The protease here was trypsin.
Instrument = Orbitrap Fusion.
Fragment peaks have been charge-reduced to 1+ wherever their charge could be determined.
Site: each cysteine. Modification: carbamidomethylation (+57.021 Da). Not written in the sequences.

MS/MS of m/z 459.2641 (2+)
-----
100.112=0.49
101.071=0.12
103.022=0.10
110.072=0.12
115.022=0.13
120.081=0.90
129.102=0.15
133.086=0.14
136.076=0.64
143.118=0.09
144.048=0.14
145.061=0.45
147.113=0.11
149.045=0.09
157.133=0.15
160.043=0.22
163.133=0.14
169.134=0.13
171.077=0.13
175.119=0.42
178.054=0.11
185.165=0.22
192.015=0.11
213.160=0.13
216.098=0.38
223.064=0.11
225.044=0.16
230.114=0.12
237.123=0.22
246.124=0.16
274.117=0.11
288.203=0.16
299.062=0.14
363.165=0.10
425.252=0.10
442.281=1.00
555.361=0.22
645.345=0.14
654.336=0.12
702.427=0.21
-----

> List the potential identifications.
SGAFIPGIR, 0.99

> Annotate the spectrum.
m/z 175.12: y1
m/z 288.20: y2
m/z 442.28: y4
m/z 555.36: y5
m/z 702.43: y6
m/z 145.06: b2
m/z 216.10: b3
m/z 363.17: b4
m/z 425.25: y4-NH3
m/z 120.08: immonium F

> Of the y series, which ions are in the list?
y1, y2, y4, y5 and y6.

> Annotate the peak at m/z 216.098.
m/z 216.098 is b3: the first 3 residues (SGA), charge 1+.